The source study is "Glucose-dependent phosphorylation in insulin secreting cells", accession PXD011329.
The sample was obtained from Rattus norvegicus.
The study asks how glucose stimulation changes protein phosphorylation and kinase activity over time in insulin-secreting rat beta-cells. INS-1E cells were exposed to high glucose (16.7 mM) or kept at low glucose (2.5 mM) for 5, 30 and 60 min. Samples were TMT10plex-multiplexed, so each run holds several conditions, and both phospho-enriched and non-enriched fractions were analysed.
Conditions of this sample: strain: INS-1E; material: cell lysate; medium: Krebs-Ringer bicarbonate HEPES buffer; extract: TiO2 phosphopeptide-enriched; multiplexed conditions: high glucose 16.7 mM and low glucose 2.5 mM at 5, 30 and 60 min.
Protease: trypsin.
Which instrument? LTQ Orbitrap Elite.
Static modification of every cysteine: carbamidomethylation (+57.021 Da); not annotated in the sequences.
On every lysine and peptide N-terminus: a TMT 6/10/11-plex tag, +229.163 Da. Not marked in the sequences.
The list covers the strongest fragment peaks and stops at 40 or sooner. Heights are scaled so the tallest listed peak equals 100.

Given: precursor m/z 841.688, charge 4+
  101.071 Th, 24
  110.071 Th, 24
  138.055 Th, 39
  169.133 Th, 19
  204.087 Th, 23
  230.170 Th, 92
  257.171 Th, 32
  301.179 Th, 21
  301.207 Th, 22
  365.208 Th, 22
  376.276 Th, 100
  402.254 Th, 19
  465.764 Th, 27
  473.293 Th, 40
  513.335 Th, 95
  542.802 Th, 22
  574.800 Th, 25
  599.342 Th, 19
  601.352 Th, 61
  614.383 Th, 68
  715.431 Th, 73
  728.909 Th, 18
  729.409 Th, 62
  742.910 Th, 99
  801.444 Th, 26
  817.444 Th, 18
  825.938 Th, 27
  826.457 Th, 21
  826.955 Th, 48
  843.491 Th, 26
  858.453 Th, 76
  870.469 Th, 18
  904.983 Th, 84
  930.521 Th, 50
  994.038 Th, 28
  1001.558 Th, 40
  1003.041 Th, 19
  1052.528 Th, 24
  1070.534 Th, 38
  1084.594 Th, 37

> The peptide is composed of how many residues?
Number of residues: 25.

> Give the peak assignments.
376.276  y1
513.335  y2
257.171  y2++
614.383  y3
715.431  y4
843.491  y5
930.521  y6
465.764  y6++
1001.558  y7
574.800  y8++
301.207  b1
402.254  b2
473.293  b3
601.352  b4
729.409  b5
858.453  b6
1070.534  b8
742.910  b10++
826.955  b12++
870.469  b13++
826.457  y5-NH3
1084.594  y8-CH4SO
542.802  y8-CH4SO++
1052.528  b8-H2O
904.983  b14-H3PO4++
1003.041  b16-H3PO4++
101.071  Imm-Q
110.071  Imm-H
230.170  cleaved tag

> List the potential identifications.
ATAQQEPDGKPASS[Phospho]PVIM[Oxidation]ASQTTHK
Assignment confidence: probable
Could also be: none found

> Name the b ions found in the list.
b1, b2, b3, b4, b5, b6, b8, b10, b12 and b13.

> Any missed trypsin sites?
None.

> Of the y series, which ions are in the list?
y1, y2, y3, y4, y5, y6, y7 and y8.

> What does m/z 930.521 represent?
For m/z 930.521, the assignment is y6: the last 6 residues (SQTTHK), charge 1+.